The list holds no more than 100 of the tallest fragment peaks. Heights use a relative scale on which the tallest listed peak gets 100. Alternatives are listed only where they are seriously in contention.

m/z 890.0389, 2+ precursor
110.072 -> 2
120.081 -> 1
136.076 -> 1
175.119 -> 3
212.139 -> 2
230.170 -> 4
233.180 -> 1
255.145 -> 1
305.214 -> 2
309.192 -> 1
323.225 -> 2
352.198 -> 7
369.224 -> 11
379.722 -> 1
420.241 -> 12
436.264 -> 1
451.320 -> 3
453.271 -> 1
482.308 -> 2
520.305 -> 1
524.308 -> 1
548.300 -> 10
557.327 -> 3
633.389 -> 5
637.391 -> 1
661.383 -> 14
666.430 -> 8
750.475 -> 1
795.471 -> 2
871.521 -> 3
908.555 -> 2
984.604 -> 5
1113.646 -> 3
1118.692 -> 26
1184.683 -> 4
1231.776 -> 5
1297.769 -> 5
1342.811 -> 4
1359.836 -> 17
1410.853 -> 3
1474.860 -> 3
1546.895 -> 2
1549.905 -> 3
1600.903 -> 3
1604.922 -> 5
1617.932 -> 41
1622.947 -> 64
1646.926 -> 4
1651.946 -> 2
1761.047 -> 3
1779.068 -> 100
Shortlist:
#1 [TMTpro]-DQLPLLEALLPPR, 0.99
PTMs: a TMTpro tag on the N-terminus
Elemental formula: C76[13C]7H140N18[15N]2O22
Theoretical neutral mass: 1778.0627 Da
Matched intensity: 63%
Bonds covered: 10 of 12
Protein: DnaJ homolog subfamily A member 4 (DNAJA4, A0A9F2RAY5)
Residues: 382-394
Species: Python bivittatus
Order not fixed by the main ion series: P4-L5
Peaks accounted for: 175.119 y1 | 255.145 y2-NH3 | 305.214 whole tag | 352.198 y3-NH3 | 369.224 y3 | 420.241 b1 | 453.271 internal-PLLE | 482.308 y4 | 520.305 a2 | 524.308 internal-PLLEA | 548.300 b2 | 633.389 a3 | 637.391 internal-PLLEAL | 661.383 b3 | 666.430 y6 | 795.471 y7 | 871.521 b5 | 908.555 y8 | 984.604 b6 | 1113.646 b7 | 1118.692 y10 | 1184.683 b8 | 1231.776 y11 | 1297.769 b9 | 1342.811 y12-NH3 | 1359.836 y12 | 1410.853 b10 | 1779.068 p

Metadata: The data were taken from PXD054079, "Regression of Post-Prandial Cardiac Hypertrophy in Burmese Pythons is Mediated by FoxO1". Species of origin: Python bivittatus. The sample: material: heart ventricle tissue; mixed: pooled feeding timepoints (TMT multiplex). The protease here was trypsin. Measured on Q Exactive HF-X. Fragment m/z values are singly charged equivalents where a charge could be assigned, and as recorded otherwise.